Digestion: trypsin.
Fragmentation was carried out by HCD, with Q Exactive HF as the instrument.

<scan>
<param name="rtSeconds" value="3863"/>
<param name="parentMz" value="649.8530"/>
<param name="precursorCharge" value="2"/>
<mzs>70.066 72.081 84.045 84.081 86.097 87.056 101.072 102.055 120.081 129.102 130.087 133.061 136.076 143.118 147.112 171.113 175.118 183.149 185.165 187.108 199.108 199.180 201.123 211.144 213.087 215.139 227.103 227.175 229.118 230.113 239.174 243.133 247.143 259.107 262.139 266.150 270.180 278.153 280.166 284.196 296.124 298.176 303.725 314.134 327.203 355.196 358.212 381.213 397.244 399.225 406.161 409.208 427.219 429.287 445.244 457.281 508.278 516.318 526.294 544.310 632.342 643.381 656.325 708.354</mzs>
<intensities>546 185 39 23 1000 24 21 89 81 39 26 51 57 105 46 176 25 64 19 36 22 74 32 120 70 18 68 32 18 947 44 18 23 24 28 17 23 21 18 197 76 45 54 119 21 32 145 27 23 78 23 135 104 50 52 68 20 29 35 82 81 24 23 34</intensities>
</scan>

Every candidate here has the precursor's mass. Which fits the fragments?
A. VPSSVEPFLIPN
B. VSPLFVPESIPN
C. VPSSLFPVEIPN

B, peptide VSPLFVPESIPN. Ion matches (b and y): 2 for A, 7 for B and 2 for C.

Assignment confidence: confident
Ions assigned: 133.061 y1 +N, 230.113 y2 +P, 656.325 y6, 187.108 b2 +VS, 397.244 b4 +PL, 544.310 b5 +F, 643.381 b6 +V, 213.087 y2-NH3, 266.150 b3-H2O, 516.318 a5, 183.149 int. PL-CO, 199.108 int. PE-CO, 201.123 int. SI, 211.144 int. PL, 227.103 int. PE, 247.143 int. FV, 280.166 int. SPL-H2O, 296.124 int. PES-H2O, 298.176 int. SPL, 314.134 int. PES, 358.212 int. PLF, 427.219 int. PESI, 445.244 int. SPLF, 457.281 int. PLFV, 70.066 Imm-P, 72.081 Imm-V, 84.045 Imm-E-H2O, 86.097 Imm-L/I, 87.056 Imm-N, 102.055 Imm-E, 120.081 Imm-F